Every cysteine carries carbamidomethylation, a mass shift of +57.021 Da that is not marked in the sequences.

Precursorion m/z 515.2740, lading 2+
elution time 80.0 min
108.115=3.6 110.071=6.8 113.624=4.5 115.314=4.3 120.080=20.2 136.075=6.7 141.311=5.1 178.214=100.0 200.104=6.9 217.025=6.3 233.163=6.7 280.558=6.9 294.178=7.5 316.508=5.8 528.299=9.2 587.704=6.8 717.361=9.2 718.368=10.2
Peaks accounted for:
120.080 → imm. F
200.104 → b3
294.178 → y2
717.361 → y5
718.368 → b7-H2O
Proposed peptides:
1. GAAIFFEFK (confidence 90%)
PTMs: none; Error: +0.3 ppm; Matched intensity: 24%; Bonds covered: 3 of 8; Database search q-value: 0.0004; Organism: Homo sapiens; Order not shown by the fragments: G1-A3, F5-E7, F8-K9

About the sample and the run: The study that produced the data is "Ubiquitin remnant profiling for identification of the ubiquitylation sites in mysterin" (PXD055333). The sample analysed here came from Homo sapiens. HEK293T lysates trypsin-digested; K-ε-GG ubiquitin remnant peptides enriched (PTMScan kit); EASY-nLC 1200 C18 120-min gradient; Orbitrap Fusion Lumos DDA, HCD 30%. Conditions of this sample: strain: HEK293T; material: cells; genotype: mysterin RING finger mutant (H4014N) overexpression; extract: K-ε-GG ubiquitin remnant peptide enrichment. Proteins were digested with trypsin. The instrument in this experiment was Orbitrap Fusion Lumos; ions were fragmented by HCD.